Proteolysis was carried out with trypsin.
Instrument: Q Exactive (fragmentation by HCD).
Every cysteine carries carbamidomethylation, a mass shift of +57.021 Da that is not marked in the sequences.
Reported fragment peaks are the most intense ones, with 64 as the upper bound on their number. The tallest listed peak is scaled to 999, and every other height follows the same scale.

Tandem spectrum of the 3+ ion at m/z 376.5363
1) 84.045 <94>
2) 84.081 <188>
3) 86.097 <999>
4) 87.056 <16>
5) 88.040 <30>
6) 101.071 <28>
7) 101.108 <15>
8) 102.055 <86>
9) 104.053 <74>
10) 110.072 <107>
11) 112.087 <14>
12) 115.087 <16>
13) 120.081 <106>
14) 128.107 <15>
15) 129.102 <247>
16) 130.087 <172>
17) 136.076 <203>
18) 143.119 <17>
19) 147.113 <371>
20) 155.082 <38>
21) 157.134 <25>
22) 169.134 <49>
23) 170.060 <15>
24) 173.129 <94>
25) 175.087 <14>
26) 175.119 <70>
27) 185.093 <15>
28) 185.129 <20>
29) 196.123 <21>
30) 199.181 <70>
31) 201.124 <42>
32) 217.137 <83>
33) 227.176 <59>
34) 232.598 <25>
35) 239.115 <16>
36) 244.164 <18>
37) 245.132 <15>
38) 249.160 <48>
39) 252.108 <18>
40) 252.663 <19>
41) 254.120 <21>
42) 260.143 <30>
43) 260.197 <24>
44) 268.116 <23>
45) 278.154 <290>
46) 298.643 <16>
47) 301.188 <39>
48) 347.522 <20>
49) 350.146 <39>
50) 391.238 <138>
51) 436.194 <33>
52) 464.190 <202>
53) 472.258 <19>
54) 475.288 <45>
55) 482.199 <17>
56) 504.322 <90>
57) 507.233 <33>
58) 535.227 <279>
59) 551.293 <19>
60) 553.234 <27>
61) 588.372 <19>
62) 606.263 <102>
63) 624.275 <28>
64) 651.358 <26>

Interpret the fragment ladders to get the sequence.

For the precursor at m/z 376.5363 in charge state 3+, the neutral mass is 1126.587 Da.

From a start of water plus a proton (19.018), the y ions read from the C-terminal end:
y1 147.113: +128.095 = K
y2 278.154: +131.041 = M
y3 391.238: +113.084 = L/I
y4 504.322: +113.084 = L/I
The whole peptide (MH+) lies 623.27 above the last y ion, matching a stretch that the mass alone does not identify

b ladder (N-terminus first), start = proton (1.007):
b(n) 482.199: +481.192 = a stretch that the mass alone does not identify
b(n) 553.234: +71.035 = A
b(n) 624.275: +71.041 = A

So far the sequence reads [481.192]AALLMK, with masses in place of the unread parts. Each L may be isoleucine.

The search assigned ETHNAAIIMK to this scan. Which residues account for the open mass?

- ETHN: calculated 481.192, observed 481.192
Calculated mass 1126.580 Da; observed 1126.587 Da.

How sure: 0.99
Annotation: 84.045 imm. E-H2O; 84.081 imm. K-NH3; 86.097 imm. L/I; 87.056 imm. N; 101.108 imm. K; 102.055 a1; 104.053 imm. M; 110.072 imm. H; 129.102 y1-H2O; 130.087 y1-NH3; 147.113 y1; 157.134 internal AI-CO; 185.129 internal AI; 196.123 y3 2+; 199.181 internal II-CO; 217.137 internal IM-CO; 227.176 internal II; 232.598 b4-H2O 2+; 239.115 internal TH; 245.132 internal IM; 252.108 internal HN; 252.663 y4 2+; 260.143 y2-H2O; 268.116 b5-H2O 2+; 278.154 y2; 350.146 b3-H2O; 391.238 y3; 464.190 b4-H2O; 482.199 b4; 504.322 y4; 535.227 b5-H2O; 553.234 b5; 606.263 b6-H2O; 624.275 b6